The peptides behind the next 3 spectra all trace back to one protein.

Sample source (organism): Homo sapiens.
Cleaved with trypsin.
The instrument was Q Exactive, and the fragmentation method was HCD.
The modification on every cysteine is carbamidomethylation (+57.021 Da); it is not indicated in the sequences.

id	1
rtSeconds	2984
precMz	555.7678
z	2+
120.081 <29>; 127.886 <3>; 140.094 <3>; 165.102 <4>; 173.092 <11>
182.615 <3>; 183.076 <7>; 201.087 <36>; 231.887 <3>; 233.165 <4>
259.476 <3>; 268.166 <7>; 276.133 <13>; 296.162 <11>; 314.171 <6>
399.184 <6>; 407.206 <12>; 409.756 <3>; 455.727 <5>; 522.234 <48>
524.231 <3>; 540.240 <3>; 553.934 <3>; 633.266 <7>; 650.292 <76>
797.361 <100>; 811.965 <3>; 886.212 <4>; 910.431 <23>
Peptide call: EAIFQDTMR, probability 0.99
Ions assigned:
407.206,y3
522.234,y4
650.292,y5
797.361,y6
399.184,y6++
455.727,y7++
201.087,b2
314.171,b3
633.266,y5-NH3
183.076,b2-H2O
296.162,b3-H2O
173.092,a2
276.133,internal FQ
120.081,Imm-F

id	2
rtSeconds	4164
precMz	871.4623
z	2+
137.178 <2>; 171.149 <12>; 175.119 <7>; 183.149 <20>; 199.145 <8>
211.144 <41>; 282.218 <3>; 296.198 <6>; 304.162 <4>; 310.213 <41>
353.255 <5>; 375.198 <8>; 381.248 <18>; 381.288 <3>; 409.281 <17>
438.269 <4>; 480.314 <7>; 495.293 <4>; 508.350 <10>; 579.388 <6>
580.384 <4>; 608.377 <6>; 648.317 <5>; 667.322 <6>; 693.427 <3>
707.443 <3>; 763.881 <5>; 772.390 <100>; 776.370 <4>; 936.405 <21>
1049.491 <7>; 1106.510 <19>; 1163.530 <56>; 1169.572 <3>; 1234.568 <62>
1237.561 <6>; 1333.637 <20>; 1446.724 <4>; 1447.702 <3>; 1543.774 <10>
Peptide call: VVPLVAGGICQCLAER, probability 0.99
Ions assigned:
175.119,y1
304.162,y2
375.198,y3
648.317,y5
776.370,y6
936.405,y7
1049.491,y8
1106.510,y9
1163.530,y10
1234.568,y11
1333.637,y12
667.322,y12++
1446.724,y13
1543.774,y14
772.390,y14++
199.145,b2
296.198,b3
409.281,b4
508.350,b5
579.388,b6
693.427,b8
763.881,y14-NH3++
171.149,a2
381.288,a4
183.149,internal PL-CO
211.144,internal PL
310.213,internal VPL
381.248,internal PLVA
438.269,internal PLVAG
495.293,internal PLVAGG

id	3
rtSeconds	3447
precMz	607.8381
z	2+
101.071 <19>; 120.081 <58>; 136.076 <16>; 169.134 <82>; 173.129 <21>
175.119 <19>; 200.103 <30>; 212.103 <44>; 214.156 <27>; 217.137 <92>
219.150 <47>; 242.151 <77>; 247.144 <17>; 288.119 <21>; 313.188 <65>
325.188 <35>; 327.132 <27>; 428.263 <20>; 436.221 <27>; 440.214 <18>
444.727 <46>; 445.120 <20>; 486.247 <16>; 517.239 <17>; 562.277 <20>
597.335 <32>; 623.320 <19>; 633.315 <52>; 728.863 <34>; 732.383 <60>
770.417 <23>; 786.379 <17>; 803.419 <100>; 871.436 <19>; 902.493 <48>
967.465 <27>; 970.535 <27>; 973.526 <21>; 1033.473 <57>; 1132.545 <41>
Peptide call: GALAVAVAQVCR, probability 0.99
Ions assigned:
175.119,y1
562.277,y4
633.315,y5
732.383,y6
803.419,y7
902.493,y8
973.526,y9
242.151,b3
313.188,b4
101.071,a2
214.156,a3

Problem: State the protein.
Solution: Pulmonary surfactant-associated protein B (SFTPB, P07988).

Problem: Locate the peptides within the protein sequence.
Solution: EAIFQDTMR (85-93), GALAVAVAQVCR (225-236), VVPLVAGGICQCLAER (237-252).

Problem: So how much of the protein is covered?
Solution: The peptides cover 37 of the 381 residues, i.e. 10%.